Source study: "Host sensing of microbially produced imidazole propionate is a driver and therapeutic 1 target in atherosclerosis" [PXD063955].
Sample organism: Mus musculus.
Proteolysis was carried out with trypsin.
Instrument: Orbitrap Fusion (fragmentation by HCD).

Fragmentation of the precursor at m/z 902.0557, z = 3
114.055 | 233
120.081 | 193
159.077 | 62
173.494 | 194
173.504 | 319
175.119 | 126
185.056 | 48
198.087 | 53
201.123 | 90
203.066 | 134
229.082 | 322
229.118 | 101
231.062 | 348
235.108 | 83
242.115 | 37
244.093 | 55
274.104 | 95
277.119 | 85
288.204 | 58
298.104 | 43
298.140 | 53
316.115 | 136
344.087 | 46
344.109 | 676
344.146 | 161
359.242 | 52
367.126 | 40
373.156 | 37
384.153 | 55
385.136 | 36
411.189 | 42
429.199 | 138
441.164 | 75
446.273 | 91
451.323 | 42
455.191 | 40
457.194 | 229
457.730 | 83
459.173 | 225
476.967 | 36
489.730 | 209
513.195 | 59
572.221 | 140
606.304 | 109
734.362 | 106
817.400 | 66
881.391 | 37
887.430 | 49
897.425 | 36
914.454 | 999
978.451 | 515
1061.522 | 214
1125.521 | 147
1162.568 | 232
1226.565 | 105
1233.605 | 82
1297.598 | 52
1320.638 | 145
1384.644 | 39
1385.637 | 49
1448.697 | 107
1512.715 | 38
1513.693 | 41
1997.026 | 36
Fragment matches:
114.06: b1
120.08: immonium F
159.08: int. TG
175.12: y1
201.12: int. DL-CO
203.07: int. DD-CO
229.08: b2
229.12: int. DL
231.06: int. DD
244.09: int. GDA
274.10: int. TGD
277.12: int. FE
288.20: y2
316.12: a3
344.11: b3
344.15: int. DDL
359.24: y3
373.16: int. PM[Oxidation]Q
429.20: a4
446.27: y4
457.19: b4
457.73: y8-CH4SO 2+
459.17: int. DDLD
489.73: y8 2+
572.22: b5
606.30: y5
734.36: y6
817.40: y7-CH4SO
881.39: y7
914.45: y8-CH4SO
978.45: y8
1061.52: y9-CH4SO
1125.52: y9
1162.57: y10-CH4SO
1226.57: y10
1233.61: y11-CH4SO
1297.60: y11
1320.64: y12-CH4SO
1384.64: y12
1385.64: y12 isotope
1448.70: y14-CH4SO
Plausible peptides:
#1 [Acetyl]-ADDLDFETGDAGASATFPM[Oxidation]QC[Carbamidomethyl]SALR	99%
Precursor mass error: +0.9 ppm
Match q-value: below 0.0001
Order taken from the database: F6-A13